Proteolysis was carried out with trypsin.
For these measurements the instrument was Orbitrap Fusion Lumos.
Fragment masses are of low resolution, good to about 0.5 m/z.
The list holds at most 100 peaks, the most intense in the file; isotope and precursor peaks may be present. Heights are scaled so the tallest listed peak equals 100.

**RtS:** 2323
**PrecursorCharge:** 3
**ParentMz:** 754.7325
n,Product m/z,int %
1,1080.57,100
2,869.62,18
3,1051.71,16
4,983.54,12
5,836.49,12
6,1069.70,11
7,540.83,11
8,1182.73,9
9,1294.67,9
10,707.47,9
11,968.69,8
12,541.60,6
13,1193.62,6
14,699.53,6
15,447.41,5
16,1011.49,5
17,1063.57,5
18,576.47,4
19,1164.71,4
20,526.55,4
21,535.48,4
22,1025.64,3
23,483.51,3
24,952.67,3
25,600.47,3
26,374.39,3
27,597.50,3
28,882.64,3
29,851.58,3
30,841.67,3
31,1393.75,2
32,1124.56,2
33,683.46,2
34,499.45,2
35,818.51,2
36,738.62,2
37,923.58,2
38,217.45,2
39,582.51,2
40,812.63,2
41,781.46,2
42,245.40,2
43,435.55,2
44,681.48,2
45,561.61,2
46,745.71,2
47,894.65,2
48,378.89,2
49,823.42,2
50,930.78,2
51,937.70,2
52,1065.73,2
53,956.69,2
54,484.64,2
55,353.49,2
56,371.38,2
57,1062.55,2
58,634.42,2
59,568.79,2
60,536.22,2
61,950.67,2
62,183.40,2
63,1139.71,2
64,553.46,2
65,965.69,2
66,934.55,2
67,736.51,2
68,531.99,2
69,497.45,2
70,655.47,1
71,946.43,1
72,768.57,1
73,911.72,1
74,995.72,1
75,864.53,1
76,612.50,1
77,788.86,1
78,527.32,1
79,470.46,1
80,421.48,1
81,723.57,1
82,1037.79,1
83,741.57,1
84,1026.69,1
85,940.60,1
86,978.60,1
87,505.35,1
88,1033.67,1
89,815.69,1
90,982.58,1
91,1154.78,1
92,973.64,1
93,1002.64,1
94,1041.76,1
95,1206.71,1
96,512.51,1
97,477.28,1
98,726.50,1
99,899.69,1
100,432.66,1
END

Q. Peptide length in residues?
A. Peptide length = 21 residues.

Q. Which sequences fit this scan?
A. KEGALTVGIVTLPFEM[Oxidation]EGQAR, probability 99%

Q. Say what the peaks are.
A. 374.39 = y3, 499.45 = b5, 526.55 = b11-H2O++, 535.48 = b11++, 540.83 = y9++, 582.51 = b6-H2O, 597.50 = y10++, 600.47 = b6, 699.53 = b7, 707.47 = y6, 738.62 = b8-H2O, 818.51 = y7-H2O, 836.49 = y7, 841.67 = a9, 851.58 = b9-H2O, 869.62 = b9, 882.64 = y16++, 968.69 = b10, 983.54 = y8, 1051.71 = b11-H2O, 1063.57 = y9-NH3, 1069.70 = b11, 1080.57 = y9, 1164.71 = b12-H2O, 1182.73 = b12, 1193.62 = y10, 1294.67 = y11, 1393.75 = y12

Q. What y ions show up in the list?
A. y3, y6, y7, y8, y9, y10, y11, y12 and y16.

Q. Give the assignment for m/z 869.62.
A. mz=869.62; ion=b9; description=the first 9 residues (KEGALTVGI), charge 1+

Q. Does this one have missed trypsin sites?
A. Uncut after K1; total 1.